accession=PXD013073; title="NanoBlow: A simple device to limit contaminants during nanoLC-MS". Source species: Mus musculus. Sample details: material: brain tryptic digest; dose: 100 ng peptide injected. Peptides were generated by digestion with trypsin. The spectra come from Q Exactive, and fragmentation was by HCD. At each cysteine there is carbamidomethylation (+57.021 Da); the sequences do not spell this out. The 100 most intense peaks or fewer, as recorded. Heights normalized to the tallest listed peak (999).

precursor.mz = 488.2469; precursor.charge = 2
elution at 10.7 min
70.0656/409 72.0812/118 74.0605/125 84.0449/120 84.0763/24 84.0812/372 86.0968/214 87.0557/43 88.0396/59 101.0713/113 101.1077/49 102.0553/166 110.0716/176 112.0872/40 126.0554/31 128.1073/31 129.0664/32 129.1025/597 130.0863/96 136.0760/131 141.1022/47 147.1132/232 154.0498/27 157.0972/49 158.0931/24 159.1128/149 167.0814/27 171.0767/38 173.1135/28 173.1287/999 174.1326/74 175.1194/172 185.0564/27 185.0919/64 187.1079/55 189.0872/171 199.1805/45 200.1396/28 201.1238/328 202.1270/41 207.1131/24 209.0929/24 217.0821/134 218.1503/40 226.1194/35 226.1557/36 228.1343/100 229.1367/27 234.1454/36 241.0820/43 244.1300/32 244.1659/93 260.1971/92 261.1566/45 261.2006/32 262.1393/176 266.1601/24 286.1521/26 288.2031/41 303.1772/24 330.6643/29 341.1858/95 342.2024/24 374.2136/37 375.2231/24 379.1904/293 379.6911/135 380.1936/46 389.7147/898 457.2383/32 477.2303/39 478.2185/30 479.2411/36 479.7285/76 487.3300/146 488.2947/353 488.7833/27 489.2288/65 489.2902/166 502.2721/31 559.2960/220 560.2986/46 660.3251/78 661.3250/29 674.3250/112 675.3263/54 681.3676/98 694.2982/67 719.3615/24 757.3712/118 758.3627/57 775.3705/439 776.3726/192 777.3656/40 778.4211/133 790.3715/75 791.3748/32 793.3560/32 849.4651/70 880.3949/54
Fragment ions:
  173.1287 a2
  775.3705 y8
  201.1238 b2
  559.2960 y6
  776.3726 y8+i
  175.1194 y1
  74.0605 a1
  84.0449 imm Q-NH3
  72.0812 imm V
  101.0713 imm Q
  674.3250 y7
  174.1326 a2+i
  88.0396 imm D
  675.3263 y7+i
  560.2986 y6+i
  202.1270 b2+i
  112.0872 imm R-NH3
  374.2136 y3
  479.2411 precursor-H2O²⁺
  502.2721 y5
  286.1521 y2-NH3
  303.1772 y2
  158.0931 y1-NH3
Best match: TVTDGGAAQR (99%)
Molecular formula: C38H66N14O16
Explained intensity: 31%
Species: Mus musculus
Observed mass: 974.479 Da